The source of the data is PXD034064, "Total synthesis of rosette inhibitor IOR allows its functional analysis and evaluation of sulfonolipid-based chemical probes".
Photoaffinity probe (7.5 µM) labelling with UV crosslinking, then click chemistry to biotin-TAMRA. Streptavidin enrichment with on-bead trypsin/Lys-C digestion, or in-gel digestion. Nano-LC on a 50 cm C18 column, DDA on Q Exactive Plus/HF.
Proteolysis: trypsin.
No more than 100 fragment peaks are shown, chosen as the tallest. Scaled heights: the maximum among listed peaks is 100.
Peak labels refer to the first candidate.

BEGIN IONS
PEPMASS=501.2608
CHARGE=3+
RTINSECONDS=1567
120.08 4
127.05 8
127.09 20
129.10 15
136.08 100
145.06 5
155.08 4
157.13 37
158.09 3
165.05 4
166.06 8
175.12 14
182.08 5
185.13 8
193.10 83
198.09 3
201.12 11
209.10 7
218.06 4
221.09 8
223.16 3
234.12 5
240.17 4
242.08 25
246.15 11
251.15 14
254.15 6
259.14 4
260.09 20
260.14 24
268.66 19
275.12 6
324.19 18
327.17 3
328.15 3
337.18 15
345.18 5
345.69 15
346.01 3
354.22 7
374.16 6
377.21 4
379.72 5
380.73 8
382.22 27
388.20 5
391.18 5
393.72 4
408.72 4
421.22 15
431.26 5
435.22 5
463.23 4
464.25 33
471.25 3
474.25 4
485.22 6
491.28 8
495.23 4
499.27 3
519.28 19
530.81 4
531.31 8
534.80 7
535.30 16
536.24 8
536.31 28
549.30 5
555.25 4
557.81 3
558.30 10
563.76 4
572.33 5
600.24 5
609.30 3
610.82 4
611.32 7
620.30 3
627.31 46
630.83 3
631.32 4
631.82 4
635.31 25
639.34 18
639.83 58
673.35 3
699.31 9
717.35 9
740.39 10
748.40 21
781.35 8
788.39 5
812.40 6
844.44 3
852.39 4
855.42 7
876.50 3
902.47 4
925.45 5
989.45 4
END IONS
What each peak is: 175.12 y_1; 485.22 y_3; 600.24 y_4; 699.31 y_5; 812.40 y_6; 382.22 b_4; 519.28 b_5; 260.14 b_5^2; 345.69 b_6^2; 158.09 y_1-NH3; 421.22 y_3-CH4SO; 536.24 y_4-CH4SO; 635.31 y_5-CH4SO; 748.40 y_6-CH4SO; 673.35 b_6-NH3; 337.18 b_6-NH3^2; 393.72 b_7-NH3^2; 354.22 a_4; 491.28 a_5; 136.08 Imm-Y
Peptide call: RGPAHK(+43.01)IVDYM(+15.99)R (prob. 0.90)
Calculated monoisotopic mass: 1500.7620 Da | Precursor mass error: -0.9 ppm | Matched intensity: 30% | Cleavages seen: 7 of 11 | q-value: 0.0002 | From protein: Aminopeptidase (pepN, A0A918UL91) | Position in protein: 451-462 | Precursor neutral mass: 1500.761 Da